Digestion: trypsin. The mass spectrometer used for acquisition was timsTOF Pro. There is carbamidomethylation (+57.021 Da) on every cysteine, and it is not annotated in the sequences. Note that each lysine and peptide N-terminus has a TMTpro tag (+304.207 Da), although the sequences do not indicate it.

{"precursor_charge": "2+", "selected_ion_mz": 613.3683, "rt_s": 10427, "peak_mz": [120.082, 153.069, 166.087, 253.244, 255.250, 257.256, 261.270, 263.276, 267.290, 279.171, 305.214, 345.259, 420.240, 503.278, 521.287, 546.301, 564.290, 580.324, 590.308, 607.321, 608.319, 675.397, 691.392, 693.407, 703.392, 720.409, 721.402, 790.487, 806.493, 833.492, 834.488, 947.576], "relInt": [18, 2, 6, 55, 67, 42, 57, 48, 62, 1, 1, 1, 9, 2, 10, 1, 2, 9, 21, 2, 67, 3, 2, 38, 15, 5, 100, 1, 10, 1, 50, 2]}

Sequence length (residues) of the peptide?
Length: 8 residues.

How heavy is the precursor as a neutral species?
1224.722 Da [(m/z − 1.00728) × 2].

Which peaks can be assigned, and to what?
166.087 -> y1, 279.171 -> y2, 806.493 -> y7, 420.240 -> b1, 521.287 -> b2, 608.319 -> b3, 721.402 -> b4, 834.488 -> b5, 947.576 -> b6, 503.278 -> b2-H2O, 590.308 -> b3-H2O, 703.392 -> b4-H2O, 580.324 -> a3, 693.407 -> a4, 120.082 -> imm. F, 305.214 -> intact tag

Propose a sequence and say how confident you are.
DTSLLILF, probability 0.99